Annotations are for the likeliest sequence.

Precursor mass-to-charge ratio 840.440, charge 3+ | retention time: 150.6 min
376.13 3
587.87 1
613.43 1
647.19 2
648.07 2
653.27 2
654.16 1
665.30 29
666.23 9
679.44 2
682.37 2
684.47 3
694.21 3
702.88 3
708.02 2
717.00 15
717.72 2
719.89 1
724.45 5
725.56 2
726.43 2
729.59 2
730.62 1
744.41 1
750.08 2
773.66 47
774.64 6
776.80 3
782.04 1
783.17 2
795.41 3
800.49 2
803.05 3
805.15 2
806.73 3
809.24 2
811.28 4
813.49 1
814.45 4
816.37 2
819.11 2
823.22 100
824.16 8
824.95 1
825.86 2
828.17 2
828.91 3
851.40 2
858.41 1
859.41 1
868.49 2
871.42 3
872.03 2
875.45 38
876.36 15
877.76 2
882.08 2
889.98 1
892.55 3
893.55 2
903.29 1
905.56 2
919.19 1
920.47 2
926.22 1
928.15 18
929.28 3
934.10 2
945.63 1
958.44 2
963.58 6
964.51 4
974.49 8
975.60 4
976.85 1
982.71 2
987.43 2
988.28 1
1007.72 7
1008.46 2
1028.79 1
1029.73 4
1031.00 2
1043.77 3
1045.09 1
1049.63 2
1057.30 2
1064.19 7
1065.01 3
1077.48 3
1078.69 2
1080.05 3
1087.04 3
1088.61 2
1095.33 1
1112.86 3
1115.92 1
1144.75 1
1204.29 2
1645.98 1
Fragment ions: {"b3": 653.27, "y6": 665.30, "y6 iso1": 666.23, "b12-H2O++": 708.02, "b12++": 717.00, "b4": 724.45, "b4 iso1": 725.56, "b13++": 773.66, "b14++": 823.22, "b15++": 871.42, "y8": 875.45, "y8 iso1": 876.36, "b6": 892.55, "b16++": 928.15, "b7": 963.58, "b7 iso1": 964.51, "y9": 974.49, "y9 iso1": 975.60, "b9": 1077.48, "b20++": 1112.86}
Leading candidate: [+229.1629]-LFYAPAAGGPEELVPIPGNTNY
Probability: 90%
Close rivals: none close
Modifications: a TMT 6/10/11-plex tag on the N-terminus
Molecular formula: C115[13C]4H176N25[15N]O34
Calculated monoisotopic mass: 2518.2947 Da
Matched intensity: 64%
Bond coverage: 11 of 21
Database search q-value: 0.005
Residues whose order the peaks leave open: L1-Y3, P5-A6, P10-E12, P17-T20, N21-Y22

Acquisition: Organism(s): Homo sapiens. The peptides result from digestion with trypsin. The mass spectrometer used was Orbitrap Fusion Lumos, with CID as the fragmentation method. Fragment tolerance: 0.5 m/z.